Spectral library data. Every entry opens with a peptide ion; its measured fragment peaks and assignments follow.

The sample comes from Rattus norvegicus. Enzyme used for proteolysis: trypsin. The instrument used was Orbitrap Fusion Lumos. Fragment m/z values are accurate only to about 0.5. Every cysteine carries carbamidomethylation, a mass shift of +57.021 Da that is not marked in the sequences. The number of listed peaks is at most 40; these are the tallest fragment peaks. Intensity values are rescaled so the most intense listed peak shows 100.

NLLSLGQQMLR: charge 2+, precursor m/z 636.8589
341.2;43 b3+,410.2;23 b4-H2O+,428.3;14 b4+
486.4;49,501.8;16,523.5;89 y9++
538.4;23,541.5;21 b5+,547.4;18 y4+
551.5;28,555.9;25,570.5;69
571.2;22,602.4;17,618.3;21
619.3;28,620.4;28,628.0;52 precursor-H2O++
673.5;20,675.5;16 y5+,695.4;16
696.5;15,712.7;44,732.4;100 y6+
733.4;28 y6+ M+1,737.9;16,770.5;63
771.6;26,772.6;23,786.4;22
808.5;19,812.8;14,845.6;29 y7+
879.5;24,891.6;18,932.6;84 y8+
933.6;56 y8+ M+1,1045.7;33 y9+,1139.7;24
1140.7;16
Assignment confidence: 99%